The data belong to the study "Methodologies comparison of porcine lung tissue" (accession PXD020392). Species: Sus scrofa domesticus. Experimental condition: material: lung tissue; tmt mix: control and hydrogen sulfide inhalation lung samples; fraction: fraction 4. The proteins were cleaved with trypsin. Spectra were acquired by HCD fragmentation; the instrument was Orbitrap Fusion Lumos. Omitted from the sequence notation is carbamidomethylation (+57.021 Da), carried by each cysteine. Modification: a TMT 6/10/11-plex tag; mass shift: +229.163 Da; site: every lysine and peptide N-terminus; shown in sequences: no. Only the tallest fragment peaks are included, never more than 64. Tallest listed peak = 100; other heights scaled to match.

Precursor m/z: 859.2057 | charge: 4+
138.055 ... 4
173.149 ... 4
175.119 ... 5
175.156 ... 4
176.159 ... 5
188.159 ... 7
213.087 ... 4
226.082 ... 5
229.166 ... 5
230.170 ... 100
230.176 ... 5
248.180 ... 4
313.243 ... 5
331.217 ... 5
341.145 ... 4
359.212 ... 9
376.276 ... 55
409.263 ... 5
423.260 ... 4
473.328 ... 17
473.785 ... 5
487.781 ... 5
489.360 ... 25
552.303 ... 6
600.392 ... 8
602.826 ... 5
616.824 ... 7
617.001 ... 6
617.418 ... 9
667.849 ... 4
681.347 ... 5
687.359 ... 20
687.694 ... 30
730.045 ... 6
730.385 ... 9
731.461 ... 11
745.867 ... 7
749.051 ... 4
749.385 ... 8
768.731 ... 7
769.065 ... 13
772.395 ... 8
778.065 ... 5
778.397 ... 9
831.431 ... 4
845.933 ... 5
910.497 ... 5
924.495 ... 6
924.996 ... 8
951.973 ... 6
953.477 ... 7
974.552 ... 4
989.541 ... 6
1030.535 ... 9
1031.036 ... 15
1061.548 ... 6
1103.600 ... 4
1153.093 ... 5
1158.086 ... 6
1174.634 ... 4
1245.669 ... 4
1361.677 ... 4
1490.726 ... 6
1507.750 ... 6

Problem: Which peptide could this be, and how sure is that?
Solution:
  EKEEEEEEKPN[+0.9840]QGSIEENQIK (confidence 95%)

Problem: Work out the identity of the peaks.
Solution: 230.170 [intact tag], 331.217 [a1+], 341.145 [internal-PN[+0.9840]Q], 359.212 [b1+], 376.276 [y1+], 423.260 [b3++], 487.781 [b4++], 489.360 [y2+], 552.303 [b5++], 600.392 [y3-NH3+], 616.824 [b6++], 617.418 [y3+], 681.347 [b7++], 687.359 [b11+++], 687.694 [b11+++ iso1], 730.045 [b12+++], 730.385 [b12+++ iso1], 731.461 [y4+], 745.867 [b8++], 749.051 [b13+++], 749.385 [b13+++ iso1], 778.065 [b14+++], 778.397 [b14+++ iso1], 924.495 [b9++], 924.996 [b9++ iso1], 974.552 [b4+], 989.541 [y6+], 1030.535 [b11++], 1031.036 [b11++ iso1], 1103.600 [b5+], 1158.086 [b14-NH3++], 1361.677 [b7+], 1490.726 [b8+]

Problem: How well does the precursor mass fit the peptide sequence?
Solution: With a calculated m/z of 859.2053, the error comes to +0.5 ppm.